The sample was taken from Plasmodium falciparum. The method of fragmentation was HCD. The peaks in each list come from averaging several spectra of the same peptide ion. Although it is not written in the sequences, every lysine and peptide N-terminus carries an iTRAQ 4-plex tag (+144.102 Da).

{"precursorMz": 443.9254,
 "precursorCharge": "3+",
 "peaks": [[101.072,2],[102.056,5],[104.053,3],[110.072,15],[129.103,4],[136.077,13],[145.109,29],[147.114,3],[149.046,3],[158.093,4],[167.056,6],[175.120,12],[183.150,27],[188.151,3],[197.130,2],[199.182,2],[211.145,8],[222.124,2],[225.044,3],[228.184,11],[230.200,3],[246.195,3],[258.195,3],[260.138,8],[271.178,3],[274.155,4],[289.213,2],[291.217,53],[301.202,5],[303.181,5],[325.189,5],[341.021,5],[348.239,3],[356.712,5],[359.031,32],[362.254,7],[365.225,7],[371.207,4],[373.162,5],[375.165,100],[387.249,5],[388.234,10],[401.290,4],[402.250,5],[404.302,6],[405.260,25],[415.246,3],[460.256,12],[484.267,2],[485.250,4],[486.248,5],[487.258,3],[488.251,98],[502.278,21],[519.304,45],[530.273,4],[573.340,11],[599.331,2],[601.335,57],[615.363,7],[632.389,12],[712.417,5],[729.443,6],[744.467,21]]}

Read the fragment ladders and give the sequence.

With m/z 443.9254 and charge 3+, the precursor has a neutral mass of 1328.754 Da.

y-ion series, C-terminus onward, starting at 19.018 (water plus a proton):
y1 291.217: +272.199 = K(+144.10)
y2 405.260: +114.043 = N
y3 519.304: +114.044 = N
y4 632.389: +113.085 = L/I
y5 729.443: +97.054 = P
MH+ - last y ion: 600.32 = unidentified residues

Stepping through the b ions from the N-terminus, beginning from a proton (1.007):
b1 260.138: +259.131 = D with the terminal +144.10
b2 375.165: +115.027 = D
b3 488.251: +113.086 = L/I
b4 601.335: +113.084 = L/I

The spectrum matches DDLLPLNNK, whose calculated mass is 1328.754 Da. Note that the steps do not separate L from I.

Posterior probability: 99%
Annotated peaks: 145.109 whole tag | 183.150 internal LP-CO | 211.145 internal LP | 260.138 b1 | 291.217 y1 | 325.189 internal PLN | 356.712 y5-NH3(2+) | 365.225 y5(2+) | 375.165 b2 | 387.249 y2-H2O | 388.234 y2-NH3 | 405.260 y2 | 460.256 a3 | 488.251 b3 | 502.278 y3-NH3 | 519.304 y3 | 573.340 a4 | 601.335 b4 | 615.363 y4-NH3 | 632.389 y4 | 712.417 y5-NH3 | 729.443 y5